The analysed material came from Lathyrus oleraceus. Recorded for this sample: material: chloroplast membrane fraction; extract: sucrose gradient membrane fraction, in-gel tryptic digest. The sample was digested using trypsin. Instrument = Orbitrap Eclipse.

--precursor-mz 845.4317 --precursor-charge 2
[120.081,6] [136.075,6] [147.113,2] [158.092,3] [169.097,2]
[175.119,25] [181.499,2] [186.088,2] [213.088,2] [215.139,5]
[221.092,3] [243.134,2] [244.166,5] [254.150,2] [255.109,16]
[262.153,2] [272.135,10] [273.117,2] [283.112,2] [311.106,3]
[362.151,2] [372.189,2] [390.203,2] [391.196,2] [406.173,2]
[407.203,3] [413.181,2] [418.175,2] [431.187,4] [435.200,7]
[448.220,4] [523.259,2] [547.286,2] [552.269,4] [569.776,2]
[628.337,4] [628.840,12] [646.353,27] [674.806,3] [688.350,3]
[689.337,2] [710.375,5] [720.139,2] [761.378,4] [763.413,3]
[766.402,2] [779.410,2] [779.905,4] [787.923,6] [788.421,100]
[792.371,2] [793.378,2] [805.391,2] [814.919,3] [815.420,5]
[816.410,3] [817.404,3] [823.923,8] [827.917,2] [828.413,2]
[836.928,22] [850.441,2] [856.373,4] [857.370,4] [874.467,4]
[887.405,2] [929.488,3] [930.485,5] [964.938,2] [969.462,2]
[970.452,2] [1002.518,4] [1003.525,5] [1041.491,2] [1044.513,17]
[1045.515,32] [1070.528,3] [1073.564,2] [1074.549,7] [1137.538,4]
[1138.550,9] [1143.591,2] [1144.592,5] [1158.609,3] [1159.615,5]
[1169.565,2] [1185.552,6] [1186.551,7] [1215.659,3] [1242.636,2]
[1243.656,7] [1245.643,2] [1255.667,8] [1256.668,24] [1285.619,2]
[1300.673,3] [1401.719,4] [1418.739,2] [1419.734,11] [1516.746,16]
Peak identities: 175.119: y1, 391.196: y3, 448.220: y4, 547.286: y5, 646.353: y6, 761.378: y7, 874.467: y8, 1002.518: y9, 1158.609: y11, 1255.667: y12, 628.337: y12^2, 1418.739: y13, 787.923: y14^2, 272.135: b2, 435.200: b3, 688.350: b6, 816.410: b7, 929.488: b8, 1044.513: b9, 1143.591: b10, 1242.636: b11, 158.092: y1-NH3, 273.117: y2-NH3, 431.187: y4-NH3, 372.189: y7-H2O^2, 1401.719: y13-NH3, 779.410: y14-NH3^2, 255.109: b2-NH3, 418.175: b3-NH3, 407.203: a3, 836.928: precursor-NH3^2, 254.150: int. PGV, 136.075: Imm-Y
ID: DRYPGVQIDVVGTDR
Reliability: almost certain
Close rivals: none in contention
Modified residues: none
Calculated monoisotopic mass: 1688.8482 Da
Error: +0.4 ppm
Share of listed intensity explained: 35%
Organism: Pisum sativum
Stretches of unproven order: G5-V6, T13-D14